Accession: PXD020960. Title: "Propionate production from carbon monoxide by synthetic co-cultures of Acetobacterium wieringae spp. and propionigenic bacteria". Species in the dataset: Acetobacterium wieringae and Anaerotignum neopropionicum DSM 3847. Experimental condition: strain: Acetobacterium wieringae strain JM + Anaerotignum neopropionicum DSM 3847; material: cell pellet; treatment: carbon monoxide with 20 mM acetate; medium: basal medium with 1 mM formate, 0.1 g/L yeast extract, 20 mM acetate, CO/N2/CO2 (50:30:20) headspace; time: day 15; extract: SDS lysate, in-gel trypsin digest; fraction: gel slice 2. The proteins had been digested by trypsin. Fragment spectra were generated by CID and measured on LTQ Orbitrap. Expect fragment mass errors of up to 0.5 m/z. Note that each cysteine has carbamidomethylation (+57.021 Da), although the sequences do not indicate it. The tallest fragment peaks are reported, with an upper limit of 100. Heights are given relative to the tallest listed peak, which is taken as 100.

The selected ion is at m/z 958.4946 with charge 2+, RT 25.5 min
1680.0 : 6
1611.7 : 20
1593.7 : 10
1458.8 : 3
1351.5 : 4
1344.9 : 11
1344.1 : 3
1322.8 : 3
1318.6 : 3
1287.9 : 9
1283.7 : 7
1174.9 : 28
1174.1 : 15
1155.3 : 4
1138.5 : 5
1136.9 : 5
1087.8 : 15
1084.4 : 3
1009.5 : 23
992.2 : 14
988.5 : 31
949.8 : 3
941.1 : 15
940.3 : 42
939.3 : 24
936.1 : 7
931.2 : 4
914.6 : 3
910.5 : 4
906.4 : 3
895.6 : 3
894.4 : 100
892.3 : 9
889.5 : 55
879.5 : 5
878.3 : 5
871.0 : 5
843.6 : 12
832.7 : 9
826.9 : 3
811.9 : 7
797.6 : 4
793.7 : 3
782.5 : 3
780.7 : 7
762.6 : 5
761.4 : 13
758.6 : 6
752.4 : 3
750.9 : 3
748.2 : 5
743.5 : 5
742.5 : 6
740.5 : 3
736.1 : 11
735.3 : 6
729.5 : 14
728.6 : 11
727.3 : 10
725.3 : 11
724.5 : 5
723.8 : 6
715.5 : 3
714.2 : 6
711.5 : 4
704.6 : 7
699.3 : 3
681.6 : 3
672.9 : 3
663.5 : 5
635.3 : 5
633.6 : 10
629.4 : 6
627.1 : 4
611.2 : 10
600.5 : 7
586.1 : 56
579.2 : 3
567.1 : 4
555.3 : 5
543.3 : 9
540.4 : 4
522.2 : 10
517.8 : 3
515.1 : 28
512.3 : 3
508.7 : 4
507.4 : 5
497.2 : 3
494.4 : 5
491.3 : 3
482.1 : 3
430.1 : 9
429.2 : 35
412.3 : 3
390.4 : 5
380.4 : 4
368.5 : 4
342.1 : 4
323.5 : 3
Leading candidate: EQEANGISVVGAGAGTGISAK [firm, 99%]
Bonds covered: 13 of 20
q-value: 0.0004
From protein: Phosphoenolpyruvate hydrolase family protein (ACWI_08350, A0A1F2PK07)
Taxon: Acetobacterium wieringae
Residues whose order the peaks leave open: Q2-A4, G15-I18, S19-K21
Ion assignments:
  555.3 b5-NH3
  611.2 b6-H2O
  629.4 b6
  633.6 y7
  704.6 y8
  724.5 b7-H2O
  725.3 b7-NH3
  742.5 b7
  761.4 y9
  762.6 y9 13C
  832.7 y10
  889.5 y11
  894.4 y20(2+)
  910.5 b9-H2O
  988.5 y12
  1009.5 b10-H2O
  1087.8 y13
  1138.5 b12-NH3
  1174.9 y14
  1283.7 b14
  1287.9 y15
  1344.9 y16
  1458.8 y17
  1593.7 b18-H2O
  1611.7 b18